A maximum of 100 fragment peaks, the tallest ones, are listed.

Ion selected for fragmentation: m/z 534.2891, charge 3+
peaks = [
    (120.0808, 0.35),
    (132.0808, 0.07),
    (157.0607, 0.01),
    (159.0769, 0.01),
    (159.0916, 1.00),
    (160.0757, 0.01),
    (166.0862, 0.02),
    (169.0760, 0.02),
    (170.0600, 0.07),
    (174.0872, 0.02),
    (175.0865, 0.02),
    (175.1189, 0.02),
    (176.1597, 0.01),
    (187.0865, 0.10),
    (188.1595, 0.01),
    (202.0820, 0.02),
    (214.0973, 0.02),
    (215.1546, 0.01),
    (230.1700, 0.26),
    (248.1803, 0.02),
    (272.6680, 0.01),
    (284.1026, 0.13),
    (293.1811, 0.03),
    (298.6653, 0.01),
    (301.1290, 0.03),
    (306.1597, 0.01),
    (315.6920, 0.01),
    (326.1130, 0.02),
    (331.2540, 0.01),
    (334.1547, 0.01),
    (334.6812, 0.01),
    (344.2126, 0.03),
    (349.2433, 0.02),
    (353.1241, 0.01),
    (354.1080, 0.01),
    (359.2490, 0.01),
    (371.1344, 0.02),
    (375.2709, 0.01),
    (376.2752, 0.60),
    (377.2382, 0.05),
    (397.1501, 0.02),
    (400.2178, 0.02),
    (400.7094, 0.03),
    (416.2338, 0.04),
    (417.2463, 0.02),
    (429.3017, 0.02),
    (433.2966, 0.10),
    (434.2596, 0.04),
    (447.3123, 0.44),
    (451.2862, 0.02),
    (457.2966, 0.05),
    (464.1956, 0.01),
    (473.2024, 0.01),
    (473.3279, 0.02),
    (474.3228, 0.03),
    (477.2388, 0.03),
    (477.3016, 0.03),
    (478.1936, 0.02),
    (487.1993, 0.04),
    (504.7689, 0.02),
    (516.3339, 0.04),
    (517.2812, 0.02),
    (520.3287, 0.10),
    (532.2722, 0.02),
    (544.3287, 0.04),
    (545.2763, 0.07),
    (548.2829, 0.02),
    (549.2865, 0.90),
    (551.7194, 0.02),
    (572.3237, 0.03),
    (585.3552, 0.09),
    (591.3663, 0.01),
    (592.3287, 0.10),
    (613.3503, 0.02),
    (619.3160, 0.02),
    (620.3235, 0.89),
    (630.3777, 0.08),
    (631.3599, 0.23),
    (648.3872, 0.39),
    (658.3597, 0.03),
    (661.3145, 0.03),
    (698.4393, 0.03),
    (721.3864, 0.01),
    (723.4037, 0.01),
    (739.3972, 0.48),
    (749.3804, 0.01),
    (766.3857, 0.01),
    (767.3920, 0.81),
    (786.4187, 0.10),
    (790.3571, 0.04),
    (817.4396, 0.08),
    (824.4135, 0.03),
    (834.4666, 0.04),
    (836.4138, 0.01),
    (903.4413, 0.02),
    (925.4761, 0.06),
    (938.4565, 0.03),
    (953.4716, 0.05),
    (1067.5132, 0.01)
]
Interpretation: (tmt)-FGDAFWNSAK(tmt) (firm, 99%)
Modified residues: a TMT 6/10/11-plex tag on the N-terminus and a TMT 6/10/11-plex tag on K10 | Elemental formula: C70[13C]8H111N15[15N]2O19 | Monoisotopic mass: 1599.8451 Da | Precursor error: +0.2 ppm | Backbone bonds with an ion: 9 of 9 | Precursor neutral mass: 1599.845 Da
Peaks accounted for: F immonium 120.0808, internal SA 159.0769, W immonium 159.0916, internal NS-28 174.0872, internal NS 202.0820, whole tag 230.1700, internal WN 301.1290, internal FW-28 306.1597, y4-18^2 315.6920, internal FW 334.1547, a1 349.2433, y1-17 359.2490, y1 376.2752, b1 377.2382, y2-18 429.3017, b2 434.2596, y2 447.3123, y3-18 516.3339, b3 549.2865, a4 592.3287, b4 620.3235, y4-18 630.3777, y4-17 631.3599, y4 648.3872, a5 739.3972, b5-18 749.3804, b5 767.3920, y5-17 817.4396, y5 834.4666, a6 925.4761, b6 953.4716, b7 1067.5132

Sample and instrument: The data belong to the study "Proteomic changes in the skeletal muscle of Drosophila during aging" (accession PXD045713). The sample analysed here came from Drosophila melanogaster. Experimental condition: run type: fraction series; strain: w1118; material: thorax (skeletal muscle), male; mixed conditions: age 1 week and 8 weeks; fraction: 9. The sample was digested using trypsin. How were the spectra acquired? On Orbitrap Fusion, using HCD.